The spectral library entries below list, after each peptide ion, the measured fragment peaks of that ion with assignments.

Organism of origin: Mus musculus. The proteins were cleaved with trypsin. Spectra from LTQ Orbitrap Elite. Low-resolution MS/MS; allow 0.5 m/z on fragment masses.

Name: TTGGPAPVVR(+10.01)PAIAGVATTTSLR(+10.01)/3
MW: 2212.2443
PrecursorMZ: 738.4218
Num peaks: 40
467.0 10
486.3 9 y4
587.4 9 y5
623.5 13
627.3 13
633.1 14
649.8 18 b14^2
664.8 12
665.5 11
688.5 15 y6
709.5 13
717.8 80 y14^2
726.4 28
759.5 22 y7
763.4 16
764.4 13
765.5 11
766.7 14
810.6 8
814.0 13 b18^2
856.5 9
858.5 8 y8
864.9 100 y17^2 or b19^2
865.6 51
879.4 14
880.5 7
900.8 13 y18^2
915.4 13 y9 or b20^2
945.9 7
946.8 7
949.0 43 y19^2
949.7 40
977.4 16
978.2 13
1006.4 89 y21^2
1007.2 10
1039.7 7
1205.8 6
1206.7 17
1207.9 8
Confidence in the match: secure, 99%

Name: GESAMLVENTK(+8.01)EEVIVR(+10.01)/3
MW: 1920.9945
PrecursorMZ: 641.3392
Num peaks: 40
327.1 7 b4-H2O
397.3 7 y3
473.3 12
476.3 7 b5
496.4 8
527.1 13
527.8 12
530.2 7
553.2 28 y9^2
560.3 9
561.5 9
573.3 39
617.0 14
618.2 31 y10^2
623.3 24
624.4 18
625.5 21 y5
629.7 40
632.3 35
667.4 51 y11^2
668.4 13
669.3 17
688.3 12 b7
715.4 9
724.0 75 y12^2
725.0 7
754.7 7
780.6 7 y13-H2O^2
785.1 7
789.3 44 y13^2
790.0 18
790.6 7
812.6 8
825.4 17 y14^2
857.5 8
859.9 8
863.0 6
868.6 100 y15^2
869.6 38
912.3 6
Confidence in the match: secure, 99%